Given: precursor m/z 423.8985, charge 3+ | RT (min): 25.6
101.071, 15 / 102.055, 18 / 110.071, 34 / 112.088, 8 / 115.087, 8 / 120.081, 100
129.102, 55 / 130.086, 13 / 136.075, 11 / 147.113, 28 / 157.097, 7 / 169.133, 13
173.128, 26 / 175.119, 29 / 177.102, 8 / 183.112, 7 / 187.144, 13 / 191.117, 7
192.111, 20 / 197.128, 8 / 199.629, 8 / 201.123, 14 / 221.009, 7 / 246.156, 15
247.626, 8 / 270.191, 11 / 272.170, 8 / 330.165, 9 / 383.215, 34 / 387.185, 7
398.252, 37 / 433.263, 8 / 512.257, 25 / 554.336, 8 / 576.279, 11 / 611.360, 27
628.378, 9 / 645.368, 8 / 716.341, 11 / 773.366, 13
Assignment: RLQVGGFEHAR
Match confidence: firm, 99%
Theoretical neutral mass: 1268.6738 Da
Share of listed intensity explained: 72%
Backbone bonds with an ion: 9 of 10
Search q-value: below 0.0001
Protein's organism: Homo sapiens
Precursor neutral mass: 1268.674 Da
Peaks accounted for:
175.119,y1+
246.156,y2+
383.215,y3+
192.111,y3++
512.257,y4+
330.165,y5++
716.341,y6+
773.366,y7+
387.185,y7++
270.191,b2+
398.252,b3+
199.629,b3++
554.336,b5+
611.360,b6+
247.626,y4-H2O++
191.117,b3-NH3++
129.102,internal VG-CO
157.097,internal VG
101.071,Q immonium
102.055,E immonium
110.071,H immonium
112.088,R-NH3 immonium
120.081,F immonium

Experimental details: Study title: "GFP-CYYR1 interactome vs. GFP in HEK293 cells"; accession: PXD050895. Organism: Homo sapiens. Sample details: strain: HEK293; material: cell lysate; extract: GFP-Trap affinity pull-down. enzyme=trypsin. Peptides were fragmented with HCD and the spectra were recorded on Q Exactive HF-X.